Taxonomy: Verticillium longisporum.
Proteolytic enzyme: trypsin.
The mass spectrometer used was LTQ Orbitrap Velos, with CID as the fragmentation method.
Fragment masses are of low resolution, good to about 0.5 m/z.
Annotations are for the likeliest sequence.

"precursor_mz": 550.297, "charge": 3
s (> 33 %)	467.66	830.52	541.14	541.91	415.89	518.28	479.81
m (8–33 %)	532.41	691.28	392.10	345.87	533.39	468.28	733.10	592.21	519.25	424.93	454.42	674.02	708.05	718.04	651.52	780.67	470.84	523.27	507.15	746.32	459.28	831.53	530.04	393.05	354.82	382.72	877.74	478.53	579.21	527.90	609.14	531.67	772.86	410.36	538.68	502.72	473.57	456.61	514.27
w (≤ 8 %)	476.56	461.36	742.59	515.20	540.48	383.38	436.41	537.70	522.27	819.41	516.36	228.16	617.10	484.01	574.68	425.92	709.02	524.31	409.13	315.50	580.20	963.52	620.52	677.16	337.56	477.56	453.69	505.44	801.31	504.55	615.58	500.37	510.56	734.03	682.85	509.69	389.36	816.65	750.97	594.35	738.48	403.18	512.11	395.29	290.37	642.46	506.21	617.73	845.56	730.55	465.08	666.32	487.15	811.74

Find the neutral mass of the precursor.
The m/z less the proton mass (1.00728), all multiplied by 3, is 1647.869 Da.

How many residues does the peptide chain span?
A total of 14 residues.

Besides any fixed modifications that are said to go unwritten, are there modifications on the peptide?
No modifications to list.

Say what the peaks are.
830.52 y7; 415.89 y7++; 479.81 y8++; 691.28 b6; 592.21 b5; 831.53 y7 isotope; 410.36 b7++; 819.41 b7

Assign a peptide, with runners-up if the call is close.
FMSILVQPLDATWK, 99%

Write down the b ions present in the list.
b5, b6 and b7.

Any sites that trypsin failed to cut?
The peptide contains none.